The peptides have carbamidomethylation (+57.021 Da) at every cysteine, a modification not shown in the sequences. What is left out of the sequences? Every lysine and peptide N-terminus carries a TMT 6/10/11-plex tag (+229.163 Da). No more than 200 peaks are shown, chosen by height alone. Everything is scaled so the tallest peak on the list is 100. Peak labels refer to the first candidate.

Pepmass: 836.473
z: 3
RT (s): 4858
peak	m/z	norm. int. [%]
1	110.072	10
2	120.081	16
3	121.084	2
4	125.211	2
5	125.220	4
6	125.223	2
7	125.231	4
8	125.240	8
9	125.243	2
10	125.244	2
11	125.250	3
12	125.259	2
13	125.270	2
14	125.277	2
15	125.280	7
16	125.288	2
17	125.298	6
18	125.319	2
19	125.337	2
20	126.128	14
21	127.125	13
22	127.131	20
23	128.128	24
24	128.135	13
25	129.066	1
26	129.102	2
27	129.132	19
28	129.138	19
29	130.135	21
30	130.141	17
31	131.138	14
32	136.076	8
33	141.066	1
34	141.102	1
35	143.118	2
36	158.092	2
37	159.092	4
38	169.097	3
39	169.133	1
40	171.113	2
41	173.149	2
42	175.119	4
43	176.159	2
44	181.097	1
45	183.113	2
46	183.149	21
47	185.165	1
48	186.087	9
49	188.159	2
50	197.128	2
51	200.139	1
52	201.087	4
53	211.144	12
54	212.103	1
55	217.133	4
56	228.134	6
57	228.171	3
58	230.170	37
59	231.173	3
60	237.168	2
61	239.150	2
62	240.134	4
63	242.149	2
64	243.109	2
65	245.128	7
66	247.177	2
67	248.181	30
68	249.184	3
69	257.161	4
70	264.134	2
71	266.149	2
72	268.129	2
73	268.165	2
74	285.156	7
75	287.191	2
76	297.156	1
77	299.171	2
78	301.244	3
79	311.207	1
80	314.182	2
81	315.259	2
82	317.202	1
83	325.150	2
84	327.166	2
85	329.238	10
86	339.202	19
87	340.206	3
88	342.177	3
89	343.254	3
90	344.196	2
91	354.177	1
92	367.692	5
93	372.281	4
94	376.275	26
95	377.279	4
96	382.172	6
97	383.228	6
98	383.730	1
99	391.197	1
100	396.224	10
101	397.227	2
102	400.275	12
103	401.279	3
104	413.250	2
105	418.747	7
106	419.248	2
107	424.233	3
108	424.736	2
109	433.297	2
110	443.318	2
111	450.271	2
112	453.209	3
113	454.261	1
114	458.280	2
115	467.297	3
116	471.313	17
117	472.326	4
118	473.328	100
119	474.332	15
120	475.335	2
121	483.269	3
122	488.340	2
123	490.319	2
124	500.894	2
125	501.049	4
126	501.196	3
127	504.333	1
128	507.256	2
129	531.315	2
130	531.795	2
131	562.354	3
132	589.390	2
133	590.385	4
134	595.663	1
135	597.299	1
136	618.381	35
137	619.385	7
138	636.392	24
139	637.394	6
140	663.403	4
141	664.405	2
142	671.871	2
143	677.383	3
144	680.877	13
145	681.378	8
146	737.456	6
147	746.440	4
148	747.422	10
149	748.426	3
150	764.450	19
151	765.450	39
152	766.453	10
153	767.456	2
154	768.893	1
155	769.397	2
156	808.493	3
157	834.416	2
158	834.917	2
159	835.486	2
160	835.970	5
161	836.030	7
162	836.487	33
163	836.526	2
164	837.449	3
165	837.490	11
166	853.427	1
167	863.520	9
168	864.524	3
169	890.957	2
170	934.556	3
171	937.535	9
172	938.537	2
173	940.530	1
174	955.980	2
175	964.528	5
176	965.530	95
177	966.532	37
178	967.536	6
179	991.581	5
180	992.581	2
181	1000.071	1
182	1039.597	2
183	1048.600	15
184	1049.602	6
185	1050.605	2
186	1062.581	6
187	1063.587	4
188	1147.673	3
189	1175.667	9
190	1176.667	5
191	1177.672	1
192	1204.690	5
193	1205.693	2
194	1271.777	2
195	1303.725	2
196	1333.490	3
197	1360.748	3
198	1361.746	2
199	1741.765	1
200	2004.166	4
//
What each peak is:
Imm-F	120.081
Imm-F M+1	121.084
reporter ion	126.128
reporter ion	127.125
reporter ion	127.131
reporter ion	128.128
reporter ion	128.135
int GA	129.066
reporter ion	129.132
reporter ion	129.138
reporter ion	130.135
reporter ion	130.141
reporter ion	131.138
Imm-Y	136.076
int AV-CO	143.118
int QG-CO	158.092
int AV	171.113
int PI-CO	183.149
int QG	186.087
int VQ-CO	200.139
int AE	201.087
int PI	211.144
int VQ	228.134
intact tag	230.170
intact tag M+1	231.173
y2++	237.168
int IQ	242.149
int QGV	285.156
int IQG	299.171
a1	301.244
b1	329.238
int PIQ	339.202
int PIQ M+1	340.206
int QGVG	342.177
a2	372.281
y1	376.275
y1 M+1	377.279
int VQY	391.197
int PIQG	396.224
int PIQG M+1	397.227
b2	400.275
b2 M+1	401.279
a3	443.318
b3	471.313
y2	473.328
y2 M+1	474.332
y2 M+2	475.335
a4	590.385
b4	618.381
b4 M+1	619.385
y3	636.392
y3 M+1	637.394
a5	737.456
y4-H2O	746.440
y4-NH3	747.422
y4-NH3 M+1	748.426
y4	764.450
b5	765.450
b5 M+1	766.453
b5 M+2	767.456
y5	863.520
y5 M+1	864.524
y6	934.556
a7	937.535
a7 M+1	938.537
b7	965.530
b7 M+1	966.532
b7 M+2	967.536
y7	991.581
y7 M+1	992.581
y8	1048.600
y8 M+1	1049.602
y8 M+2	1050.605
b8	1062.581
b8 M+1	1063.587
y9	1147.673
b9	1175.667
b9 M+1	1176.667
b9 M+2	1177.672
y10	1204.690
y10 M+1	1205.693
b10	1303.725
b11	1360.748
b11 M+1	1361.746
Likeliest peptide: VAAFFAEPIQGVGGAVQYPK
Estimated confidence: 99%
Other possibilities: none close
Molecular formula: C113[13C]8H185N25[15N]2O30
Share of listed intensity explained: 71%
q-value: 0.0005
Taxon: Gadus morhua
Precursor neutral mass: 2506.397 Da
Stretches of unproven order: A6-E7

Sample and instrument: The biological source of the sample is Gadus morhua. Recorded for this sample: material: liver. Proteins were cut into peptides with trypsin. Data were collected with HCD fragmentation on Q Exactive.